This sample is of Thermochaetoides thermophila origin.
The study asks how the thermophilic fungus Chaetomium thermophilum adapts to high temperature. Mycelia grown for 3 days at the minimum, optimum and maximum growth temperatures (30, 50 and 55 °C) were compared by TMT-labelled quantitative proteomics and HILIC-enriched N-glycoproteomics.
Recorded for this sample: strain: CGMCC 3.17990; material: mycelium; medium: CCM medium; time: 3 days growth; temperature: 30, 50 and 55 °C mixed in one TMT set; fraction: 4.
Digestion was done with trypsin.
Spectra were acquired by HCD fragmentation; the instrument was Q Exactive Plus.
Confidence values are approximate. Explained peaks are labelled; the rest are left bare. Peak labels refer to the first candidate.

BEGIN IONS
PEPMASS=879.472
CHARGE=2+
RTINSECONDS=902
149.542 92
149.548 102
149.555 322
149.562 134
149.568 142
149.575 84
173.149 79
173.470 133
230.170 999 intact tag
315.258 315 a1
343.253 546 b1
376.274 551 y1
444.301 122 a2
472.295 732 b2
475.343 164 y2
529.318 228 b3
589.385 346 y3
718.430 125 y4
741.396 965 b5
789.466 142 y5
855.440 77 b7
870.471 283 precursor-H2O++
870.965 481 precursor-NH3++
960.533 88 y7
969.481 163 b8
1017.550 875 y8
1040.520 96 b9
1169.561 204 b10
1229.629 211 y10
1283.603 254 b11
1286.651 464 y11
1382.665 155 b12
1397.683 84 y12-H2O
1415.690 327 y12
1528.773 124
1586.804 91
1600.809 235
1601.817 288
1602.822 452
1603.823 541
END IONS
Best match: (tmt)-IEGPDGGNAENVK(tmt) (prob. 99%)
Elemental formula: C69[13C]8H126N18[15N]2O26
Calculated mass: 1756.9361 Da
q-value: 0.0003
Protein match: non-specific serine/threonine protein kinase (CTHT_0005670, G0RY73)
Residues: 136-148
Species: Chaetomium thermophilum
Order not fixed by the main ion series: P4-D5